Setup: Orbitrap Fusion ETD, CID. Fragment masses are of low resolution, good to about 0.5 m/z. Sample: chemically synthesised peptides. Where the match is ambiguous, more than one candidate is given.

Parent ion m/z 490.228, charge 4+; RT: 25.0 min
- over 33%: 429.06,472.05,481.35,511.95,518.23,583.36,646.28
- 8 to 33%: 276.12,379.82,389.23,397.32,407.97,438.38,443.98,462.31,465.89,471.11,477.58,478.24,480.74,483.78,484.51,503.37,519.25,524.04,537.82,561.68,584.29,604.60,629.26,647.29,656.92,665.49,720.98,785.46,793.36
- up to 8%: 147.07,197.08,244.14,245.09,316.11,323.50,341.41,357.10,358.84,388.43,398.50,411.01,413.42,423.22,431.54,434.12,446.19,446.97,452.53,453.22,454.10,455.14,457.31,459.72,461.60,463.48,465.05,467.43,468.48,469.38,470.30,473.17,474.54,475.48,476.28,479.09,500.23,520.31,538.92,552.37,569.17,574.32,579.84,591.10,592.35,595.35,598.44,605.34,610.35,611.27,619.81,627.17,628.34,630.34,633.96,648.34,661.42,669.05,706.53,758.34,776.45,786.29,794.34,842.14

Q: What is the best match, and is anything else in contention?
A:
1. LASHHIGEC[Carbamidomethyl]C[Carbamidomethyl]FQEIEK (0.99)

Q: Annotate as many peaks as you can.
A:
147.07 → y1
244.14 → a3
276.12 → y2
389.23 → y3
397.32 → y6²⁺
438.38 → b11³⁺
503.37 → b9²⁺
518.23 → y4
519.25 → y4 iso1
524.04 → b13³⁺
561.68 → b14³⁺
583.36 → b10²⁺
629.26 → y5-NH3
630.34 → y5-NH3 iso1
646.28 → y5
647.29 → y5 iso1
656.92 → b11²⁺
720.98 → b12²⁺
785.46 → b13²⁺
793.36 → y6
794.34 → y6 iso1

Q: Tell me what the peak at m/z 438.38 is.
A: m/z 438.38 is due to b11³⁺, that is, the first 11 residues (LASHHIGECCF), charge 3+.

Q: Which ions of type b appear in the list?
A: b9, b10, b11, b12, b13 and b14.

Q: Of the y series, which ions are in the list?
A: y1, y2, y3, y4, y5 and y6.